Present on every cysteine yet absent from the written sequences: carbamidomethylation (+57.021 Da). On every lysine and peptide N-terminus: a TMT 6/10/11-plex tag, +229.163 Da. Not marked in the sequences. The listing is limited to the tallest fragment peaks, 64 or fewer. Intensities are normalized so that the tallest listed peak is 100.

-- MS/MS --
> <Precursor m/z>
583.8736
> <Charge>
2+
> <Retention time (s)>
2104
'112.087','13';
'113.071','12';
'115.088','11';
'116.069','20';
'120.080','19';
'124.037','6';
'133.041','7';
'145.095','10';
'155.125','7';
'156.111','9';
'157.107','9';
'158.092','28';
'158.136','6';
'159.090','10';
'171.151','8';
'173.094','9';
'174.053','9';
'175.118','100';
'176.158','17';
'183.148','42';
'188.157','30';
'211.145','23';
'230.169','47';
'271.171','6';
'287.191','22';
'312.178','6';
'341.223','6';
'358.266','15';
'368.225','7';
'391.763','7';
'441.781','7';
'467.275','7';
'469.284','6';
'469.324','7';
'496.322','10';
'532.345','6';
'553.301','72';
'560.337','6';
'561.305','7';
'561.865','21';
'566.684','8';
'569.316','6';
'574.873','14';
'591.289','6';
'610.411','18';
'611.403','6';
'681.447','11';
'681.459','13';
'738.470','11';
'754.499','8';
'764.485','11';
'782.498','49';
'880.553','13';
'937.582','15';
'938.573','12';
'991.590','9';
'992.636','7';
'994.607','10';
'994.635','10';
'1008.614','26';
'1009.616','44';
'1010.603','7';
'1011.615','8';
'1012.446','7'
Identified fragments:
y1 +R: 175.118
y8: 880.553
b1 +G: 287.191
b4 +PLI: 610.411
b5 +A: 681.447
b6 +T: 782.498
b8 +PI: 992.636
y1-H2O: 157.107
y1-NH3: 158.092
y2-NH3: 271.171
y3-NH3: 368.225
y4-NH3: 469.284
b6-H2O: 764.485
a6: 754.499
parent-H2O++: 574.873
immonium R-NH3: 112.087
intact tag: 230.169
Proposed sequence: GPLIATPIR (high)
Formula: C51[13C]4H96N13[15N]O13
Calculated monoisotopic mass: 1165.7386 Da
Measured neutral mass: 1165.733 Da

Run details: EVs isolated from culture medium; proteins extracted with an exosome protein kit, reduced with DTT, alkylated with iodoacetamide, trypsin digested, C18 desalted, TMT labelled, HPLC fractionated, LC-MS/MS, MaxQuant. Sample details: organism: Haematococcus pluvialis; material: extracellular vesicles from culture medium; treatment: high light (350 µmol/m2/s) and sodium acetate (45 mM) stress; extract: exosome protein extraction kit, tryptic peptides; method: TMT labelling, HPLC fractionation, LC-MS/MS. Digestion: trypsin.